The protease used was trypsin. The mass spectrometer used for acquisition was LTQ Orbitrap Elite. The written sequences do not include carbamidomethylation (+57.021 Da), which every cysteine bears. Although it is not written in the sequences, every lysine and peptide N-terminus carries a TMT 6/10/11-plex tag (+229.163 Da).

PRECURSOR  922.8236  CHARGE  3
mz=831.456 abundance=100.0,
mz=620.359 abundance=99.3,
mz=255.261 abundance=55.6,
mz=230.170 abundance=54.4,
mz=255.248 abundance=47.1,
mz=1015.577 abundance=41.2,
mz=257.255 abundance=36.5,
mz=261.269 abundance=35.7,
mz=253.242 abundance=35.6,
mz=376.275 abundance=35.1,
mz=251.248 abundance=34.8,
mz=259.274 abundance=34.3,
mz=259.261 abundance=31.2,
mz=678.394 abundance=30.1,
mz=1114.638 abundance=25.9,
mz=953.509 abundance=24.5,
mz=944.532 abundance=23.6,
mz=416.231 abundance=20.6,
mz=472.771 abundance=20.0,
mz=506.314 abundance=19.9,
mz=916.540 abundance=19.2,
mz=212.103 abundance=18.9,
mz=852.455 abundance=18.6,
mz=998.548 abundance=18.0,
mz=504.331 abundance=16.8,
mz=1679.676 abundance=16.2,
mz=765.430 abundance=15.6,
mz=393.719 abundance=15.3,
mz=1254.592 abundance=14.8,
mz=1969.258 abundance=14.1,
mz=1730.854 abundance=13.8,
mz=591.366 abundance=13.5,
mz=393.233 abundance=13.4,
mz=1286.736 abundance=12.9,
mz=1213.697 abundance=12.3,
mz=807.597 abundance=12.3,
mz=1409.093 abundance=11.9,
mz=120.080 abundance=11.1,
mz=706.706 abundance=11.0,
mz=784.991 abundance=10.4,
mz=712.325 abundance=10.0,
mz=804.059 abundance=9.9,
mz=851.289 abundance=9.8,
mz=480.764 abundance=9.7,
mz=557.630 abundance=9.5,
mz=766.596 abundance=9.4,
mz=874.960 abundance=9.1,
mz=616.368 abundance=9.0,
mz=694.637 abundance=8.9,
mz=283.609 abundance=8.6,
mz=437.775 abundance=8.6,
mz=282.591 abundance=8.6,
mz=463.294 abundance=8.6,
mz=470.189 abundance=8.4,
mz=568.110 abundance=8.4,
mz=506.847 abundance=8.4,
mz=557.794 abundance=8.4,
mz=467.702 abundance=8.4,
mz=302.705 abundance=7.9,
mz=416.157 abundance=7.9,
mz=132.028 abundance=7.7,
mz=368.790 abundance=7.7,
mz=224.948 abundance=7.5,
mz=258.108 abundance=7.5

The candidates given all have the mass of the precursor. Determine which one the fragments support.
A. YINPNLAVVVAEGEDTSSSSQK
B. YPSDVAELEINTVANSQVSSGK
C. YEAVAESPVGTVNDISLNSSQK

Best fit: A
Matching b and y ions: 16 for A, 2 for B and 5 for C.

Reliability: 99%
Annotated peaks: 212.103 -> int NP, 230.170 -> cleaved tag, 258.108 -> int AEG, 376.275 -> y1, 393.233 -> b1, 504.331 -> y2, 506.314 -> b2, 591.366 -> y3, 620.359 -> b3, 678.394 -> y4, 765.430 -> y5, 831.456 -> b5, 852.455 -> y6, 916.540 -> a6, 944.532 -> b6, 953.509 -> y7, 998.548 -> b7-17, 1015.577 -> b7, 1114.638 -> b8, 1213.697 -> b9, 1254.592 -> y10